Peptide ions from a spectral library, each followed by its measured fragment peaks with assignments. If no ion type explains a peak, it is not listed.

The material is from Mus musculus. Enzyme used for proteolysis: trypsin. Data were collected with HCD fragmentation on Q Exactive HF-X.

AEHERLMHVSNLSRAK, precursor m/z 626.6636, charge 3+
(775.441 100) "y7+"
(502.739 65) "b8++"
(867.409 46) "b7+"
(620.991 24) "precursor-NH3+++"
(559.968 22) "y14+++"
(839.444 19) "y14++"
(173.093 18) "a2+"
(552.271 18) "b9++"
(1004.456 18) "b8+"
(688.408 16) "y6+"
(147.113 13) "y1+"
(620.656 12) "precursor-H2O+++"
(506.286 12) "y9++"
(770.921 11) "y13++"
(736.373 9) "b6+"
(574.366 9) "y5+"
Estimated confidence: near certain, 99%

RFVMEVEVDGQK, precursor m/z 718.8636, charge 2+
(129.102 100) "y1-H2O+"
(147.113 65) "y1+"
(1105.533 56) "b9+"
(332.192 52) "y3+"
(710.357 51) "precursor-NH3++"
(891.438 47) "b7+"
(130.086 32) "y1-NH3+"
(709.864 27) "precursor-H2O++"
(990.509 23) "b8+"
(663.331 23) "b5+"
(1290.608 19) "b11+"
(762.401 19) "b6+"
(447.218 19) "y4+"
(1162.560 19) "b10+"
(120.080 17) "F immonium"
(258.144 16) "y2-NH3+"
(546.285 10) "y5+"
(101.071 9) "Q immonium"
Estimated confidence: near certain, 99%